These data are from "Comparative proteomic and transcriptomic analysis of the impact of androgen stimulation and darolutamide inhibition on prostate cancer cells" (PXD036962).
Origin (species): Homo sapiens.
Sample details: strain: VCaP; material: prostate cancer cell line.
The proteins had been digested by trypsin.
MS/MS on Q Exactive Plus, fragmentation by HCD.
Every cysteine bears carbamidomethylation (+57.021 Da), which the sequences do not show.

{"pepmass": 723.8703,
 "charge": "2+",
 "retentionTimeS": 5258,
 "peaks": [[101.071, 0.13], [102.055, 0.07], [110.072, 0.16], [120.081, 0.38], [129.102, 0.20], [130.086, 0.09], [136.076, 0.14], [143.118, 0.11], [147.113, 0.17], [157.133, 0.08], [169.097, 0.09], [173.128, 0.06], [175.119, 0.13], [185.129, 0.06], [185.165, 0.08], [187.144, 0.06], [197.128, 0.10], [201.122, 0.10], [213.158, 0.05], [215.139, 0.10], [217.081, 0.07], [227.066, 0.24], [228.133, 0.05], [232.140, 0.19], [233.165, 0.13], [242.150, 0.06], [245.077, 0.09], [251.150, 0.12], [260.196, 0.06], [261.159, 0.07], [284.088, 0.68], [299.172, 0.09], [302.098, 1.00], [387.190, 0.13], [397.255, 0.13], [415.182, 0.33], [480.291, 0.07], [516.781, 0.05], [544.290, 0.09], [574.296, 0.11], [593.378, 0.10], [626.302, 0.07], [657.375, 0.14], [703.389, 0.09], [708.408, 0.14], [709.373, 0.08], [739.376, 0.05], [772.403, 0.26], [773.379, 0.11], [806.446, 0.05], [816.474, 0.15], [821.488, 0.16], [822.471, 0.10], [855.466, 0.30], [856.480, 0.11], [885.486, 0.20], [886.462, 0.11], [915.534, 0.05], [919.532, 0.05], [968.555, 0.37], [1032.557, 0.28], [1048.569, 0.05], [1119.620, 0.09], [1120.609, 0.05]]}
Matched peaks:
- y1, 147.11
- y2, 260.20
- y3, 397.26
- y4, 544.29
- y5, 657.38
- y6, 772.40
- y7, 885.49
- y8, 1032.56
- y8^2, 516.78
- b2, 245.08
- b3, 302.10
- b4, 415.18
- y1-H2O, 129.10
- y1-NH3, 130.09
- y4-CH4SO, 480.29
- y5-CH4SO, 593.38
- y6-CH4SO, 708.41
- y7-CH4SO, 821.49
- y8-CH4SO, 968.56
- b2-H2O, 227.07
- b3-H2O, 284.09
- a2, 217.08
- a4, 387.19
- internal IF-CO, 233.17
- internal HL, 251.15
- internal IF, 261.16
- imm H, 110.07
- imm F, 120.08
Suggested sequence: (+27.99)-DTGIFLDLM(+15.99)HLK
Certainty: 0.90
Formula: C65H103N15O20S | Monoisotopic mass: 1445.7225 Da | Precursor error: +2.5 ppm | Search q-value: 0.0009 | Source protein: X-ray repair cross-complementing protein 6 (XRCC6, P12956) | Position in protein: 195-206 | Measured neutral mass: 1445.726 Da